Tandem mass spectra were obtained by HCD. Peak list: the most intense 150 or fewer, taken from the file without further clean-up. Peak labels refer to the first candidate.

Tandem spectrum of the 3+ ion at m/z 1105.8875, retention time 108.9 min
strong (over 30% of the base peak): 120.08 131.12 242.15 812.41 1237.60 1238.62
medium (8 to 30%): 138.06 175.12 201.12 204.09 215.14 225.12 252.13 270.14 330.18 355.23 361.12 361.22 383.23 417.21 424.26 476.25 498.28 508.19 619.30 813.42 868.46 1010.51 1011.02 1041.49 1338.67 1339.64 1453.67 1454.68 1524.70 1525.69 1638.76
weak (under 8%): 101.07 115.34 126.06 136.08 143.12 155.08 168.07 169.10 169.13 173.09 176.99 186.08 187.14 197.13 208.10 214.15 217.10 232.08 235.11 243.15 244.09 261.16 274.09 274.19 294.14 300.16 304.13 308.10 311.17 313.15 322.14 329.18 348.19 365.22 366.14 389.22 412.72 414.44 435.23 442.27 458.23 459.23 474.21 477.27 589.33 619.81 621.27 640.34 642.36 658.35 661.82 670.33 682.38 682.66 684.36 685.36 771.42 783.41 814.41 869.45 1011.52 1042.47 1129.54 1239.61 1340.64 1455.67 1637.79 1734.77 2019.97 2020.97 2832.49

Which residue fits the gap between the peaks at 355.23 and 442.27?
Delta = 87.04; match: serine (S) (residue mass 87.03).

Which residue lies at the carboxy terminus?
R = arginine.

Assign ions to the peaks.
- Imm-Q, 101.07
- Imm-F, 120.08
- AT-H2O internal, 155.08
- PA internal, 169.10
- PV-CO internal, 169.13
- AT internal, 173.09
- y1+, 175.12
- TL-CO internal, 187.14
- PV internal, 197.13
- LS internal, 201.12
- a2+, 214.15
- TL internal, 215.14
- SF-H2O internal, 217.10
- b2-NH3+, 225.12
- C[+57.0215]A internal, 232.08
- SF internal, 235.11
- b2+, 242.15
- b2+ M+1, 243.15
- DGA internal, 244.09
- PAT-H2O internal, 252.13
- IF internal, 261.16
- PAT internal, 270.14
- y2+, 274.19
- LAD internal, 300.16
- SFS-H2O internal, 304.13
- FC[+57.0215] internal, 308.10
- PVN internal, 311.17
- SFS internal, 322.14
- QLS internal, 329.18
- LSF-H2O internal, 330.18
- LSF internal, 348.19
- b3+, 355.23
- C[+57.0215]AE internal, 361.12
- y3+, 361.22
- PATL internal, 383.23
- b4-H2O+, 424.26
- b4+, 442.27
- QLSF internal, 476.25
- y4+, 498.28
- FC[+57.0215]AE internal, 508.19
- b5+, 589.33
- y11++, 619.30
- y11++ M+1, 619.81
- b6-H2O+, 658.35
- y5+, 684.36
- y5+ M+1, 685.36
- b7-H2O+, 771.42
- y7+, 812.41
- y7+ M+1, 813.42
- y7+ M+2, 814.41
- y19++, 1010.51
- y19++ M+1, 1011.02
- y19++ M+2, 1011.52
- y9+, 1041.49
- y11+, 1237.60
- y12+, 1338.67
- y13+, 1453.67
- y13+ M+1, 1454.68
- y13+ M+2, 1455.67
- y14+, 1524.70
- y14+ M+1, 1525.69
- y15+, 1637.79

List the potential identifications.
LQLSFSIFC[+57.0215]AEPATLLADTPVNDGAWHSVR
Assignment confidence: 0.99

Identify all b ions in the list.
b2, b3, b4 and b5.